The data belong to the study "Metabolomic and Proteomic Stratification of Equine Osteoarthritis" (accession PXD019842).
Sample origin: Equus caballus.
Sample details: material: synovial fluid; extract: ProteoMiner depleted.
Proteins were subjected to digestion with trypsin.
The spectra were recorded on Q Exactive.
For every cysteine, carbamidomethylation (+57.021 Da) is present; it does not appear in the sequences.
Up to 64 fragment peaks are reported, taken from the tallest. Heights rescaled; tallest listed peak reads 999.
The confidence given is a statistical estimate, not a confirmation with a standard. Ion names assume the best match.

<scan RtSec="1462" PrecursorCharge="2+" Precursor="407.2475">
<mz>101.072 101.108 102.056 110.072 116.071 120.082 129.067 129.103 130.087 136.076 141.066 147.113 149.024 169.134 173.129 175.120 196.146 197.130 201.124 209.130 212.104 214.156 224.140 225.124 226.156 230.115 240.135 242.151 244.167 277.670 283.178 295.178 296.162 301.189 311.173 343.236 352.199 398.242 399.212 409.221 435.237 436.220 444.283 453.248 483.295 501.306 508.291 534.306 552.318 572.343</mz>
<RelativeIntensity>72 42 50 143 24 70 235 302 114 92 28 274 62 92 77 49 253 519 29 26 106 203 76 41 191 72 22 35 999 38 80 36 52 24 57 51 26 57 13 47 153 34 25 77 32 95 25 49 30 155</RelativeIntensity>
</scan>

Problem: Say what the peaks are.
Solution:
ion	m/z
y1	147.11
y2	244.17
y4	444.28
y5	572.34
b2	242.15
b4	483.30
y1-H2O	129.10
y1-NH3	130.09
y2-H2O	226.16
y5-H2O 2+	277.67
b2-H2O	224.14
b2-NH3	225.12
b3-H2O	352.20
b5-H2O	552.32
a1	101.07
a2	214.16
prec-H2O 2+	398.24
imm(K)	101.11

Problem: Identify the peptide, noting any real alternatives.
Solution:
* QLQLSPK	confident

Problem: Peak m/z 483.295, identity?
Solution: m/z 483.295 is b4: the first 4 residues (QLQL), charge 1+.

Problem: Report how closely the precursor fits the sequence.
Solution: Error in ppm: +5.9 (calculated m/z 407.2451).

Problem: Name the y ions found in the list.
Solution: y1, y2, y4 and y5.

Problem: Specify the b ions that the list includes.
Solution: b2 and b4.